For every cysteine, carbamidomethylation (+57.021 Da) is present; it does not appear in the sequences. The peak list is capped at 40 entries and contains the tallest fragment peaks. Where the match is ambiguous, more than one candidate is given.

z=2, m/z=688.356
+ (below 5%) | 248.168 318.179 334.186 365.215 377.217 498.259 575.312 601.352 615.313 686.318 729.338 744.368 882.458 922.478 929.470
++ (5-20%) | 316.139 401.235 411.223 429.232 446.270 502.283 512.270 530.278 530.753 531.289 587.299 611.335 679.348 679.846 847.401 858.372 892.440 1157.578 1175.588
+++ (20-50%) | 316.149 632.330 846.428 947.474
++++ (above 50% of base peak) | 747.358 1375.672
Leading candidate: SIDLTVDGELASR
Match confidence: 99%
PTMs: none; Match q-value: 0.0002; Source protein: Uncharacterized protein (Amuc_0362, B2UMZ5); Residues: 113-125; Protein's organism: Akkermansia muciniphila; Precursor neutral mass: 1374.697 Da; Residues whose order the peaks leave open: S1-I2, L10-R13
Fragment annotation:
- y7, 747.358
- y8, 846.428
- y9, 947.474
- b3, 316.149
- y6, 632.330
- b6-18, 611.335
- b4, 429.232
- y4, 446.270
- y11-18, 1157.578
- y11, 1175.588
- precursor-17^2+, 679.846
- precursor-18^2+, 679.348
- b5-18, 512.270
- b4-18, 411.223
- b5, 530.278
- a4, 401.235
- a5, 502.283
- b7, 744.368
- y6-17, 615.313
- y9-18, 929.470
- y5, 575.312

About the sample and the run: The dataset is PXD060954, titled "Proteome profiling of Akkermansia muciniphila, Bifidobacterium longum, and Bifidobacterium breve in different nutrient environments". Sample: Akkermansia muciniphila ATCC BAA-835. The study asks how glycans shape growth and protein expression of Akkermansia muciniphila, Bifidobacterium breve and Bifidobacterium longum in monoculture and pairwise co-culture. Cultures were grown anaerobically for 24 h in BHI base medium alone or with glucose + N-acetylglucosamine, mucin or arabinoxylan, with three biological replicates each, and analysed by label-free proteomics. Protease: trypsin. MS/MS acquired on timsTOF Pro.